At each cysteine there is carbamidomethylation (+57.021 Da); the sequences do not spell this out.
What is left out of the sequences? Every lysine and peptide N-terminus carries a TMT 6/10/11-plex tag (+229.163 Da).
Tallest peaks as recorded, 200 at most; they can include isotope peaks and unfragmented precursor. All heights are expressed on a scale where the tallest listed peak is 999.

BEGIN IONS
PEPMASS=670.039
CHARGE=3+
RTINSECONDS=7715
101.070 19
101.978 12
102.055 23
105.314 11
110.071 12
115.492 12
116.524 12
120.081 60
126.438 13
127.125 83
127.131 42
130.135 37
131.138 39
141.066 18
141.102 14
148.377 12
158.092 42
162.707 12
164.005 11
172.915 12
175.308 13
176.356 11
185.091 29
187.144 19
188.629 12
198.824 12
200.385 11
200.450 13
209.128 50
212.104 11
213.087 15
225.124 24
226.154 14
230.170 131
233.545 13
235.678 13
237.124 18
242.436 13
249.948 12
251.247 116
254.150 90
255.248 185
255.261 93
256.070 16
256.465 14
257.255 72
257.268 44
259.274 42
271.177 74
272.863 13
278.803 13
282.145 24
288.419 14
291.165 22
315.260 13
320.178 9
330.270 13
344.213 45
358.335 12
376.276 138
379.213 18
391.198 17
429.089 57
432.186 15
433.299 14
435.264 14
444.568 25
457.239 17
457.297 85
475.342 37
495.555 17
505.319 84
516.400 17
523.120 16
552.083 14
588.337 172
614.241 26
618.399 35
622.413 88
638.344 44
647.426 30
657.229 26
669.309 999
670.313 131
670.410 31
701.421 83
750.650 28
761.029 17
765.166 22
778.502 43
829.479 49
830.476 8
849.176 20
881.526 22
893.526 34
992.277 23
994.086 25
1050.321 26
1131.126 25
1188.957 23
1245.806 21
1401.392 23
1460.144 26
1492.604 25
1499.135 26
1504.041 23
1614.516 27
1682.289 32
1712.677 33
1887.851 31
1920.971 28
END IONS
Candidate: NLMLQTTEETIEK (99%)
Mods: only the fixed ones | Chemical formula: C81[13C]8H152N18[15N]2O29S | Intensity explained: 23% | From protein: APOBEC1 complementation factor (A0A3Q2CSH6) | Residues: 238-250 | Protein's organism: Cyprinodon variegatus | Measured neutral mass: 2007.095 Da
Explained peaks: 101.070: imm(Q) | 102.055: imm(E) | 127.125: reporter ion | 127.131: reporter ion | 130.135: reporter ion | 131.138: reporter ion | 230.170: cleaved tag | 344.213: b1 | 376.276: y1 | 457.297: b2 | 505.319: y2 | 588.337: b3 | 618.399: y3 | 701.421: b4 | 829.479: b5 | 830.476: b5 M+1

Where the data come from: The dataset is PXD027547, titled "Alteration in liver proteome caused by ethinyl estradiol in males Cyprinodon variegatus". Origin (species): Cyprinodon variegatus. The protease here was trypsin. The mass spectrometer used for acquisition was LTQ Orbitrap Elite.